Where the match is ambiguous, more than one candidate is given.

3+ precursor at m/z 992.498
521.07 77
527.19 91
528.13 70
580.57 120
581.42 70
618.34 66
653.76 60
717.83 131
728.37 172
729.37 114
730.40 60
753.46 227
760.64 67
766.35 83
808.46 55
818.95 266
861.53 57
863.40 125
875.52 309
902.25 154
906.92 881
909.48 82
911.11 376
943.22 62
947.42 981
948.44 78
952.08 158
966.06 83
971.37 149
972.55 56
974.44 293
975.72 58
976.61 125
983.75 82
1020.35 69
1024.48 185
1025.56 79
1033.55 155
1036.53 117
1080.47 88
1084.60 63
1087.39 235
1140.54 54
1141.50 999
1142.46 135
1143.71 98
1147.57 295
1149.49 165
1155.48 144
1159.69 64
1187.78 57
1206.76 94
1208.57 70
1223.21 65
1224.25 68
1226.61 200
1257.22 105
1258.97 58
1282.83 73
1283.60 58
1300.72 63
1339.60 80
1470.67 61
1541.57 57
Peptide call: [TMT6plex]-DQLEAHIQAAQAMLAMDTDETSK[TMT6plex] [firm]
Elemental formula: C119[13C]8H209N31[15N]2O44S2; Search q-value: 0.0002; Source protein: Laminin subunit alpha-5 (LAMA5, O15230); Protein's organism: Homo sapiens; Stretches of unproven order: D1-I7, D19-E20
Explained peaks:
521.07 77 unknown
527.19 91 unknown
528.13 70 unknown
580.57 120 unknown
581.42 70 unknown
618.34 66 b9++
653.76 60 b10++
717.83 131 b11++
728.37 172 unknown
729.37 114 unknown
730.40 60 unknown
753.46 227 b12++
760.64 67 unknown
766.35 83 unknown
808.46 55 y5
818.95 266 b13++
861.53 57 unknown
863.40 125 unknown
875.52 309 b14++
902.25 154 unknown
906.92 881 y15++
909.48 82 y6
911.11 376 b15++
943.22 62 unknown
947.42 981 unknown
948.44 78 unknown
952.08 158 unknown
966.06 83 unknown
971.37 149 unknown
972.55 56 unknown
974.44 293 unknown
975.72 58 unknown
976.61 125 b16++
983.75 82 unknown
1020.35 69 unknown
1024.48 185 y7
1025.56 79 y7 isotope
1033.55 155 unknown
1036.53 117 b7
1080.47 88 unknown
1084.60 63 b18++
1087.39 235 unknown
1140.54 54 unknown
1141.50 999 unknown
1142.46 135 unknown
1143.71 98 unknown
1147.57 295 b8-NH3
1149.49 165 unknown
1155.48 144 y8
1159.69 64 unknown
1187.78 57 unknown
1206.76 94 b20++
1208.57 70 y9-H2O
1223.21 65 unknown
1224.25 68 unknown
1226.61 200 y9
1257.22 105 b21++
1258.97 58 unknown
1282.83 73 unknown
1283.60 58 unknown
1300.72 63 b22++
1339.60 80 y10
1470.67 61 y11
1541.57 57 y12

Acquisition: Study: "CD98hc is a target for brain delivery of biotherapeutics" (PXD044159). Sample species: Homo sapiens. Cleavage enzyme: trypsin. Fragmentation: CID; instrument: Orbitrap Fusion. MS2 resolution: low (0.5 m/z tolerance).